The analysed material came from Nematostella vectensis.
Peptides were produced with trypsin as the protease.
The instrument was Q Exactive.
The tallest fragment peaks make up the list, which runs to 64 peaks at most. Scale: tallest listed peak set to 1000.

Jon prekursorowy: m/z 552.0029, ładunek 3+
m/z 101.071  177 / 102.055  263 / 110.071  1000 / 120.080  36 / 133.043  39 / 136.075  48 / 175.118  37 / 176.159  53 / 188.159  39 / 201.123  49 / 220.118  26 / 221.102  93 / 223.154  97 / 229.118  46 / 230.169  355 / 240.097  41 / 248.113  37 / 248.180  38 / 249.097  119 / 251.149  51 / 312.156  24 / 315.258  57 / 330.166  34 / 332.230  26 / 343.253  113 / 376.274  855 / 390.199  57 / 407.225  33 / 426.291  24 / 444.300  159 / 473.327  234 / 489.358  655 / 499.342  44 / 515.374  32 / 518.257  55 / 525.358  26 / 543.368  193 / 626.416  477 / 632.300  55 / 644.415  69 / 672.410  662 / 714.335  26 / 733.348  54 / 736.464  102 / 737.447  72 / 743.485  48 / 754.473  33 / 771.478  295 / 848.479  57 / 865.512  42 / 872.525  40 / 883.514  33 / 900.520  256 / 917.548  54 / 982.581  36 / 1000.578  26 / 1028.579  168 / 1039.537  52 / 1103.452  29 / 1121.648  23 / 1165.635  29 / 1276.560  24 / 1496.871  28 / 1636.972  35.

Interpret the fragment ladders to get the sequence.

Precursor at m/z 552.0029 and 3+, hence neutral mass 1652.987 Da.

Reading the y ions from the C-terminus, with water plus a proton (19.018) as the start:
y1 376.274: +357.256 = K(+229.16)
y2 489.358: +113.084 = L/I
y3 626.416: +137.058 = H
y4 754.473: +128.057 = Q
y6 982.581: +228.108 = a gap consistent with D + L/I, or E + V, or M + P
From the last y ion to the intact peptide (MH+): 671.41 = a stretch of undetermined residues

b series read N-terminus first; origin at a proton (1.007):
b1 343.253: +342.246 = L/I with the terminal +229.16
b2 444.300: +101.047 = T
b4 672.410: +228.110 = a gap consistent with D + L/I, or E + V, or M + P
b6 900.520: +228.110 = a gap consistent with D + L/I, or E + V, or M + P
b7 1028.579: +128.059 = Q
b8 1165.635: +137.056 = H
MH+ less water exceeds the last b ion by 470.35, corresponding to a gap consistent with K(+229.16) + L/I

Combined: [TMT6plex]-LT<gap 228.110><gap 228.110>QHLK[TMT6plex]. These steps give only the mass of each gap. L = Leu or Ile.

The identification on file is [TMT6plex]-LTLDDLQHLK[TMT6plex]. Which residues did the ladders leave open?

228.110 = LD (calculated 228.111)
228.110 = DL (calculated 228.111)
The peptide's calculated mass is 1652.987 Da.

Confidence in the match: near certain
Matched peaks: 101.071 [Imm-Q], 110.071 [Imm-H], 201.123 [internal LD-CO], 223.154 [internal HL-CO], 229.118 [internal LD], 230.169 [intact tag], 251.149 [internal HL], 312.156 [internal TLD-H2O], 315.258 [a1], 330.166 [internal TLD], 343.253 [b1], 376.274 [y1], 426.291 [b2-H2O], 444.300 [b2], 489.358 [y2], 626.416 [y3], 644.415 [a4], 672.410 [b4], 736.464 [y4-H2O], 737.447 [y4-NH3], 754.473 [y4], 872.525 [a6], 900.520 [b6], 982.581 [y6], 1000.578 [a7], 1028.579 [b7], 1165.635 [b8]